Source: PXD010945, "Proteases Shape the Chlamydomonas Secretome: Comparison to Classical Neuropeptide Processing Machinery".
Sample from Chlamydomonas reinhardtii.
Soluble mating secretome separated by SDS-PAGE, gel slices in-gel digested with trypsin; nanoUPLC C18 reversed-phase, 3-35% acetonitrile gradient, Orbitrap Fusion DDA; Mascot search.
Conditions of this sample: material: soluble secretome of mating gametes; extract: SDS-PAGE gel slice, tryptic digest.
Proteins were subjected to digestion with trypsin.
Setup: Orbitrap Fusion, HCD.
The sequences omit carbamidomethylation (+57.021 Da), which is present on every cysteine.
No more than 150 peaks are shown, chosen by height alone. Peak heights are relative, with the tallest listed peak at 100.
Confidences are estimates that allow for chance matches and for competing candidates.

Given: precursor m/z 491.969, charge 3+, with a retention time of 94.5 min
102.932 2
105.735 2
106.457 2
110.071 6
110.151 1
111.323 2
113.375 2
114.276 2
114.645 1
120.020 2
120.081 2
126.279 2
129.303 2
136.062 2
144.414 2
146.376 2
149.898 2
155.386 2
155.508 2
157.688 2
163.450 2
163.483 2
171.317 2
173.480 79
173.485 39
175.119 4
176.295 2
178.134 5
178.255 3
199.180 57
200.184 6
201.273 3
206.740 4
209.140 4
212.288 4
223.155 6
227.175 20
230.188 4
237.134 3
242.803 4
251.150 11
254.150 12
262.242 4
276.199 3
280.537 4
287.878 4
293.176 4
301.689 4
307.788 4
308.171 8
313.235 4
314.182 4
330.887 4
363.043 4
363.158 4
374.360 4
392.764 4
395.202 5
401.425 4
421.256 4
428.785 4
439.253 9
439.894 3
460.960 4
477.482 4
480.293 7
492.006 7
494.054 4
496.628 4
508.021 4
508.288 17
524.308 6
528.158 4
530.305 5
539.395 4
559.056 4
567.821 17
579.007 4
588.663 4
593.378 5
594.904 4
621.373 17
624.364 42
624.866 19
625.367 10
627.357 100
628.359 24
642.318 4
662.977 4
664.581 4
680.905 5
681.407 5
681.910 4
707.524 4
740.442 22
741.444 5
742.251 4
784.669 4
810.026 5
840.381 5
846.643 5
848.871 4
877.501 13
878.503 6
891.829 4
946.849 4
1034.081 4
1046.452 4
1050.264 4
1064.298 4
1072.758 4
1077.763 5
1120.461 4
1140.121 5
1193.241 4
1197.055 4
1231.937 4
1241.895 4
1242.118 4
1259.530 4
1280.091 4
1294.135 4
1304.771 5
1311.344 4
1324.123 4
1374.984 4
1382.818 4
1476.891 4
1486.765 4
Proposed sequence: LLLSAVHLPGGIQR [near certain, 99%]
Mods: none; Molecular formula: C67H116N20O17; Monoisotopic mass: 1472.8827 Da; Intensity explained: 43%; Bond coverage: 9 of 13; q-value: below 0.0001; Protein match: S1 motif domain-containing protein (CHLRE_12g496450v5, A0A2K3D3J5); Position in protein: 122-135; Order not fixed by the main ion series: A5-V6, G10-Q13
Marked peaks: immonium H 110.071; y1 175.119; a2 199.180; a2 13C 200.184; b2 227.175; internal-AVH 308.171; y6++ 314.182; internal-SAVH 395.202; internal-AVHL 421.256; y8++ 439.253; y10++ 524.308; y5 530.305; y11++ 567.821; y12++ 624.364; y12++ 13C 624.866; y12++ 13C2 625.367; y6 627.357; y6 13C 628.359; y13++ 680.905; y13++ 13C 681.407; y13++ 13C2 681.910; y7 740.442; y7 13C 741.444; y8 877.501; y8 13C 878.503